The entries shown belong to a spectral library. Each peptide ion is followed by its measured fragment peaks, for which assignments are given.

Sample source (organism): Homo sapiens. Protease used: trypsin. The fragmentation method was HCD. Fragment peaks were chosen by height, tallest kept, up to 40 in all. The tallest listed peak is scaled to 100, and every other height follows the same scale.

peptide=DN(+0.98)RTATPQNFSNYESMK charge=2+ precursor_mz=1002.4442
129.103	40	y1-H2O
130.086	24	y1-NH3
147.113	58	y1
204.135	8	?
278.155	26	y2
365.187	42	y3
494.231	27	y4
559.250	9	b5
616.271	13	?
642.290	10	b6-H2O
657.294	29	y5
660.294	100	b6
771.331	8	y6
818.905	74	?
855.848	11	?
858.378	12	y7
859.365	11	?
885.408	11	b8
887.417	45	y15(2+)
887.915	54	y15(2+) M+1
907.439	11	?
944.929	76	y16(2+)
945.945	27	?
963.405	9	?
980.418	24	?
980.940	8	?
984.923	13	?
993.441	28	precursor-H2O(2+)
993.940	48	precursor-NH3(2+)
999.427	8	?
1017.444	8	?
1119.504	8	?
1146.536	13	b10
1147.525	9	?
1344.580	44	y11
1369.668	12	?
1510.661	10	b13
1639.699	26	b14
1640.668	14	?
2052.465	8	?
Confidence: very high